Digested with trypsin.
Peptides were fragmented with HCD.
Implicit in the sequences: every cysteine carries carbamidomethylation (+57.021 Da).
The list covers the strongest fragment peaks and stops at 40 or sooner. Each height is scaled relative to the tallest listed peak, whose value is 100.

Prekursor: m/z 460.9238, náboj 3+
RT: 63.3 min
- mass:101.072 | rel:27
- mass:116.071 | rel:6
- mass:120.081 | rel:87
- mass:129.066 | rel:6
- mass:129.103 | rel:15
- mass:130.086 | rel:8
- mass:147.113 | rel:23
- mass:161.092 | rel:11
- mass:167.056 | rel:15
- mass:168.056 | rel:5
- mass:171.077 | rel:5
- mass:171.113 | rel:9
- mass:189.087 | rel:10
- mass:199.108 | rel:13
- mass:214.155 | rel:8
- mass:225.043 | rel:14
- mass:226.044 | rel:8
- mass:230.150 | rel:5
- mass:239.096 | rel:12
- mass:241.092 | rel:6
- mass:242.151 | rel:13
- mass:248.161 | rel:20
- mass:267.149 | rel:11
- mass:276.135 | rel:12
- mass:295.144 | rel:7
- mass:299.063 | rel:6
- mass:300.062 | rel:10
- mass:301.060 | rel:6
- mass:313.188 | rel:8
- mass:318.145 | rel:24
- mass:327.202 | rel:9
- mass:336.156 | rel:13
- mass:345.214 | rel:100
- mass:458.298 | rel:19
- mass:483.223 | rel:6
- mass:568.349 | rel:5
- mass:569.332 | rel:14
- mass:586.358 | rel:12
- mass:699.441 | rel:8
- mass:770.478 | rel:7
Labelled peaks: 147.11: y(1); 248.16: y(2); 345.21: y(3); 458.30: y(4); 586.36: y(5); 699.44: y(6); 770.48: y(7); 189.09: b(2); 336.16: b(3); 483.22: b(4); 129.10: y(1)-H2O; 130.09: y(1)-NH3; 230.15: y(2)-H2O; 116.07: y(2)-NH3²⁺; 327.20: y(3)-H2O; 568.35: y(5)-H2O; 569.33: y(5)-NH3; 171.08: b(2)-H2O; 318.15: b(3)-H2O; 161.09: a(2); 171.11: int PT-CO; 199.11: int PT; 214.16: int LQ-CO; 242.15: int LQ; 267.15: int FF-CO; 276.14: int FQ; 295.14: int FF; 313.19: int QAL; 101.07: immonium Q; 120.08: immonium F
Interpretation: TSFFQALQIPTK
How sure: 0.99
PTMs: none | Monoisotopic mass: 1379.7449 Da | Error: +3.4 ppm | Matched intensity: 85% | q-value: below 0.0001 | Observed mass: 1379.750 Da | Order taken from the database: T1-S2